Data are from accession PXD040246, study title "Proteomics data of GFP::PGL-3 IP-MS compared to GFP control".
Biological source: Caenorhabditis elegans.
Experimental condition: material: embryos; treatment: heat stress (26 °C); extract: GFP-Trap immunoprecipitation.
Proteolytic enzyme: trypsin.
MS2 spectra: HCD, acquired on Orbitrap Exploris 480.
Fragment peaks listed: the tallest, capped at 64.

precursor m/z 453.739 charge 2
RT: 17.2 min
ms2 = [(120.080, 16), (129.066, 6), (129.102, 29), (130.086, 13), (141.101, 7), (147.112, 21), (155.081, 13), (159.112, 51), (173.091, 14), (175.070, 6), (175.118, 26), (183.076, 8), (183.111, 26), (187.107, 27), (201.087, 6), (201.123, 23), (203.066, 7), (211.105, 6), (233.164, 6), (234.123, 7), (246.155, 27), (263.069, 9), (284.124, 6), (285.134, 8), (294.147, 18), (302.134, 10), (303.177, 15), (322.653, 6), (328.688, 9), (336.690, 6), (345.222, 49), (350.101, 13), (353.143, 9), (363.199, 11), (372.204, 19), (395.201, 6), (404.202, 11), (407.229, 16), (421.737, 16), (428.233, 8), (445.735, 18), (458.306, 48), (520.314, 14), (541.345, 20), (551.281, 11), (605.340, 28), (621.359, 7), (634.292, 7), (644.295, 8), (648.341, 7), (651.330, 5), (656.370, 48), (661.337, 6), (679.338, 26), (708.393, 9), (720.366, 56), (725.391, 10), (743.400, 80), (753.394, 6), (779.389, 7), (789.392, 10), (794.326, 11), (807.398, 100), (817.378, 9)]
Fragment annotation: 807.398 y7; 743.400 y7-CH4SO; 720.366 y6; 159.112 a2; 345.222 y3; 656.370 y6-CH4SO; 458.306 y4; 605.340 y5; 187.107 b2; 246.155 y2; 175.118 y1; 541.345 y5-CH4SO; 372.204 y7-CH4SO^2; 421.737 precursor-CH4SO^2; 303.177 y5^2; 350.101 internal SDM(+15.99); 404.202 y7^2; 789.392 y7-H2O; 302.134 b3; 263.069 internal DM(+15.99); 203.066 internal SD; 284.124 b3-H2O; 395.201 y7-H2O^2; 175.070 internal SD-CO
Peptide candidates: {"VSDM(+15.99)IVAR": 0.99}
Chemical formula: C37H67N11O13S | Theoretical neutral mass: 905.4641 Da | Intensity explained: 60% | Protein match: COP9 signalosome complex subunit 4 (csn-4, Q9N359) | Protein's organism: Caenorhabditis elegans | Measured neutral mass: 905.463 Da | Order taken from the database: none